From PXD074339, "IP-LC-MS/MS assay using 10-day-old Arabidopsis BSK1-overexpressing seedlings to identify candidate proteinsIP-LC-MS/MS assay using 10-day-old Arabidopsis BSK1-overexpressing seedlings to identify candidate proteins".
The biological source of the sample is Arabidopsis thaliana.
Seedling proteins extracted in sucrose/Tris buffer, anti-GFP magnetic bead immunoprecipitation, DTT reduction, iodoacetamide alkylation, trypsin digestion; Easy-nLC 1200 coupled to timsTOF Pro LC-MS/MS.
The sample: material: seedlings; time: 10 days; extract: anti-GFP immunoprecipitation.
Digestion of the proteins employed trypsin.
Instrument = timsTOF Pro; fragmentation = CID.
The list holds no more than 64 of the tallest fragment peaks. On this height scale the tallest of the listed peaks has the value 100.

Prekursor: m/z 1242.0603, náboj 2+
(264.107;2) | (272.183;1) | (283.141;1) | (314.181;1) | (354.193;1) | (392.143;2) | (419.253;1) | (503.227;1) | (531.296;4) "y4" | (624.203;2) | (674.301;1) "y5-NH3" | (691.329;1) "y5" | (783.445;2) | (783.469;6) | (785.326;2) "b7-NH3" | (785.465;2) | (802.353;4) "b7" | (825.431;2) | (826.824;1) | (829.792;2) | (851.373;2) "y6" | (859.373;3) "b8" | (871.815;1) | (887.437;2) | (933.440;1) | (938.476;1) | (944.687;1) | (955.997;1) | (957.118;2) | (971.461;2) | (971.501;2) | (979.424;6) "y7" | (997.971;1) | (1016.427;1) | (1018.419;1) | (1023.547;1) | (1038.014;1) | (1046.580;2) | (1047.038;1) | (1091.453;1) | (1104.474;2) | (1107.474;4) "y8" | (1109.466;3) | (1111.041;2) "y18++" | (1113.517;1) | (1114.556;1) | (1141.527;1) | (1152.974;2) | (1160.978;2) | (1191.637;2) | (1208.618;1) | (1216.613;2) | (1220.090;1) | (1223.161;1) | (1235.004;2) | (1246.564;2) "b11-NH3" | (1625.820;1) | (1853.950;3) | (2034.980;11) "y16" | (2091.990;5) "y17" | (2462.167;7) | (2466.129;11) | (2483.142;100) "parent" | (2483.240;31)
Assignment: DFEGPQQGYQLLQQC[Carbamidomethyl]C[Carbamidomethyl]NELR [90%]
Mods: carbamidomethylation on C15 and carbamidomethylation on C16 | Theoretical neutral mass: 2482.1005 Da | Error: +2.2 ppm | Matched intensity: 54% | Organism: Arabidopsis thaliana | Observed mass: 2482.106 Da | Peptide ends: one end was not made by the enzyme